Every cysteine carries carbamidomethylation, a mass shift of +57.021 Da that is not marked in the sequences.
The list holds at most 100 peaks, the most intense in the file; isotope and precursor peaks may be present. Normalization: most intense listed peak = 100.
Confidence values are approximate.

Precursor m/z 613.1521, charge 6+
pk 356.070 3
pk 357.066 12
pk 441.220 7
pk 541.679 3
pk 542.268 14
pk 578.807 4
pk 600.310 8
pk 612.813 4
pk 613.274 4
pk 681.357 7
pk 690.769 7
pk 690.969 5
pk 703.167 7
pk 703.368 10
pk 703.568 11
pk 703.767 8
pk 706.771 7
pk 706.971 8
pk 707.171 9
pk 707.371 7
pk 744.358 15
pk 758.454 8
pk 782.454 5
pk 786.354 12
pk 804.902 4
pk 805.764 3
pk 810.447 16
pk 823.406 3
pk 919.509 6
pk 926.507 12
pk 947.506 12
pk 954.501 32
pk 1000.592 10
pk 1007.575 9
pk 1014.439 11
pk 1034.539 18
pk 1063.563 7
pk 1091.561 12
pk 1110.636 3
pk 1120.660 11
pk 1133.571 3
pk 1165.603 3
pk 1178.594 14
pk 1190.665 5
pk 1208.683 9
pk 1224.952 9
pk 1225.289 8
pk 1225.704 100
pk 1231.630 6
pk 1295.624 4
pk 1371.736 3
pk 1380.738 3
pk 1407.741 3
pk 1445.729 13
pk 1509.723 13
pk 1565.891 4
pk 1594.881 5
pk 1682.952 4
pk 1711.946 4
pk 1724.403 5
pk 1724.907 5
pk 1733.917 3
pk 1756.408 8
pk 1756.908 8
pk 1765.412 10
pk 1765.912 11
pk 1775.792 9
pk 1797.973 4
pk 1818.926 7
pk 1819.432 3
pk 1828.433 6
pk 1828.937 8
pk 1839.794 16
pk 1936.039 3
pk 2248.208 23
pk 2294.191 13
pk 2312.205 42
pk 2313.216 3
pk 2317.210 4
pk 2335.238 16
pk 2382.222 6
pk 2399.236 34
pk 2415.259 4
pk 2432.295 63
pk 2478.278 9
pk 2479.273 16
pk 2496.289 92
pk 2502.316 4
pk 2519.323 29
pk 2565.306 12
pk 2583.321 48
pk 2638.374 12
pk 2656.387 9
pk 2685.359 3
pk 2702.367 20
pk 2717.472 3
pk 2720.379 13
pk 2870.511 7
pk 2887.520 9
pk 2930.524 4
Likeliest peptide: GSPARSSTPLHSPSPIRVHTVVDRPQQPM(+15.99)THRE
Est. probability: 90%
Formula: C155H253N53O49S | Mass error: +0.9 ppm | Bonds covered: 14 of 32 | Source protein: BAG family molecular chaperone regulator 3 (BAG3, O95817) | Protein positions: 278-310 | Protein's organism: Homo sapiens | Order not fixed by the main ion series: G1-S2, P3-T8, P9-L10, P15-T20, V22-D23, R24-Q26, P28-M29, H31-E33
Fragment assignments: y3 441.220, y4 542.268, internal PARSST 600.310, b8 744.358, y6 786.354, y13(2+) 804.902, b9-H2O 823.406, a10 926.507, b10 954.501, a11 1063.563, b11 1091.561, b12 1178.594, precursor(3+) 1225.289, y10-CH4SO 1231.630, y10 1295.624, b26-H2O(2+) 1371.736, b26(2+) 1380.738, y12-CH4SO 1445.729, y12 1509.723, y31-H2O(2+) 1756.408, y31-H2O(2+) M+1 1756.908, y31(2+) 1765.412, y31(2+) M+1 1765.912, y19-CH4SO 2248.208, y19-H2O 2294.191, y19 2312.205, y19 M+1 2313.216, y20-CH4SO 2335.238, y20-NH3 2382.222, y20 2399.236, y21-CH4SO 2432.295, y21-H2O 2478.278, y21-NH3 2479.273, y21 2496.289, y22-CH4SO 2519.323, y22-H2O 2565.306, y22 2583.321, y23-CH4SO 2656.387, y23-H2O 2702.367, y23 2720.379, b27-H2O 2870.511, y25 2930.524

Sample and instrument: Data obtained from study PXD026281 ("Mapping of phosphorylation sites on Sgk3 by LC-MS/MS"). Sample source (organism): Homo sapiens. The sample: strain: HEK 293T cells (expression host); material: purified recombinant Sgk3 protein; extract: GluC digest. The digest was prepared with Glu-C. Measured on Q Exactive. Note that fragments of known charge are reported as if singly charged.